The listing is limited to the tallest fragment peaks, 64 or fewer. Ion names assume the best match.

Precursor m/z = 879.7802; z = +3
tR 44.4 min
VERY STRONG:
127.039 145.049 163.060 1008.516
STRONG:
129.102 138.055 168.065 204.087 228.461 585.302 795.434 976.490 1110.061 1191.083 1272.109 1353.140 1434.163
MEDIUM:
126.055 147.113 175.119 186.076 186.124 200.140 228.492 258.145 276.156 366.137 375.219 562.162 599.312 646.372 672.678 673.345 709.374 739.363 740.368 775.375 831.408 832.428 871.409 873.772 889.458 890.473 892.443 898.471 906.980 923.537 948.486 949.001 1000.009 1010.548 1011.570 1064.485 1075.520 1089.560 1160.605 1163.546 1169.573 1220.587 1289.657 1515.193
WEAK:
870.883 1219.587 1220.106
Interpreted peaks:
* 129.102 = y1-H2O
* 147.113 = y1
* 200.140 = b2
* 258.145 = y2-H2O
* 276.156 = y2
* 375.219 = y3
* 646.372 = y6
* 709.374 = y14²⁺
* 739.363 = b16²⁺
* 831.408 = b18²⁺
* 832.428 = y8
* 873.772 = parent-H2O³⁺
* 889.458 = y9
* 892.443 = b10
* 976.490 = y10
* 1064.485 = b12
* 1075.520 = b24²⁺
* 1089.560 = y11
* 1160.605 = y12
* 1163.546 = b13
* 1219.587 = y26²⁺
* 1220.587 = b14
* 1289.657 = y13
Match: KATSTSTSGAGDVGKEALSGGEASLVEK
Assignment confidence: 0.99
Could also be: n/a
Modifications: none | Formula: C108H185N31O45 | Theoretical neutral mass: 2636.3141 Da | Precursor mass error: +1.8 ppm | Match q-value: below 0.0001 | Order not shown by the fragments: K1-A2, T3-A10, G11-D12, G21-E22, A23-S24

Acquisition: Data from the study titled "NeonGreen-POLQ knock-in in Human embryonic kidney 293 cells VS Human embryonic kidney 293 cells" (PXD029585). organism=Homo sapiens. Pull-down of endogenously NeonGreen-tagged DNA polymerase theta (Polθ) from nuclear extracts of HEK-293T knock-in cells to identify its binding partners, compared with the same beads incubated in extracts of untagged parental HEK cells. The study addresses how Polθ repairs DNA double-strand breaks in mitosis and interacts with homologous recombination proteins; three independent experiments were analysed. Sample conditions: strain: HEK-293T; material: nuclear extract; extract: mNeonGreen-Trap immunoprecipitation. Protein cleavage by trypsin. Tandem mass spectra were obtained on Orbitrap Exploris 480 by means of HCD fragmentation.